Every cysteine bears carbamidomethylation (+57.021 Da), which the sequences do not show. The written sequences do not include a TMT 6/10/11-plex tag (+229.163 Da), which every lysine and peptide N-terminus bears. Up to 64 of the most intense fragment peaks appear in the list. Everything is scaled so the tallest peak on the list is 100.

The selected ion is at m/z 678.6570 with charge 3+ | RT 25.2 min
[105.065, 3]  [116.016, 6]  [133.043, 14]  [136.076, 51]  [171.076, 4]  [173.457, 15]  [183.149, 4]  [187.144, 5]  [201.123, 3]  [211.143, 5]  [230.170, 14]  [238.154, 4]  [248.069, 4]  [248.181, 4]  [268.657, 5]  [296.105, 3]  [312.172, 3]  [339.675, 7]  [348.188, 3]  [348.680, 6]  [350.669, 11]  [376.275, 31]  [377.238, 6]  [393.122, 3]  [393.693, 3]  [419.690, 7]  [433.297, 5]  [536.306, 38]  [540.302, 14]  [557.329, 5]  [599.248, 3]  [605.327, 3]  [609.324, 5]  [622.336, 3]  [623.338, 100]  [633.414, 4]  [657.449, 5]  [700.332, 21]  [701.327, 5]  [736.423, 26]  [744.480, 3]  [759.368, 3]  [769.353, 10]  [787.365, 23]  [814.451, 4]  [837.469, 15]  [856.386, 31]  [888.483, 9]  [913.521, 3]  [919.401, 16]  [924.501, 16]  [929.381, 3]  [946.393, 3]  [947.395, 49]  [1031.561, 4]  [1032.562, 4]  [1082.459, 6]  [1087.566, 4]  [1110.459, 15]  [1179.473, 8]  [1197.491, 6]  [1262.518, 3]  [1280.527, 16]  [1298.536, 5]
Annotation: 376.28 is y1 +K, 536.31 is y2 +C, 268.66 is y2++, 623.34 is y3 +S, 312.17 is y3++, 736.42 is y4 +L, 837.47 is y5 +T, 924.50 is y6 +S, 1087.57 is y7 +Y, 377.24 is b1 +F, 540.30 is b2 +Y, 700.33 is b3 +C, 787.37 is b4 +S, 947.40 is b5 +C, 1110.46 is b6 +Y, 1197.49 is b7 +S, 1298.54 is b8 +T, 605.33 is y3-H2O, 769.35 is b4-H2O, 929.38 is b5-H2O, 1179.47 is b7-H2O, 1280.53 is b8-H2O, 759.37 is a4, 919.40 is a5, 1082.46 is a6, 201.12 is LS internal, 248.07 is CS internal, 133.04 is immonium C(cam), 136.08 is immonium Y, 230.17 is cleaved tag
Proposed sequence: FYCSCYSTLSCK
Estimated confidence: near certain
Modifications: only the fixed ones | Chemical formula: C83[13C]8H138N18[15N]2O26S3 | Monoisotopic mass: 2032.9462 Da | Cleavages seen: 11 of 11 | From protein: Hyaluronidase PH-20 (SPAM1, P38567) | Position in protein: 433-444 | Protein's organism: Homo sapiens | Order not fixed by the main ion series: none

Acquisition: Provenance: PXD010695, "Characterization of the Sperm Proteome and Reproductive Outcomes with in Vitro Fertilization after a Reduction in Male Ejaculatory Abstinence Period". Organism of origin: Homo sapiens. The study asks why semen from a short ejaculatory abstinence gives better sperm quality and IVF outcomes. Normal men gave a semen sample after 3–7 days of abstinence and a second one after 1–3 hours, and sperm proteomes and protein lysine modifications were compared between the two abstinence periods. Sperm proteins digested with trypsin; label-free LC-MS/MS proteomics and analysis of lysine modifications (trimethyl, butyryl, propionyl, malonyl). Recorded for this sample: material: sperm from semen; clinical group: normal. The digesting enzyme was trypsin. Spectra were acquired by HCD fragmentation; the instrument was Orbitrap Fusion.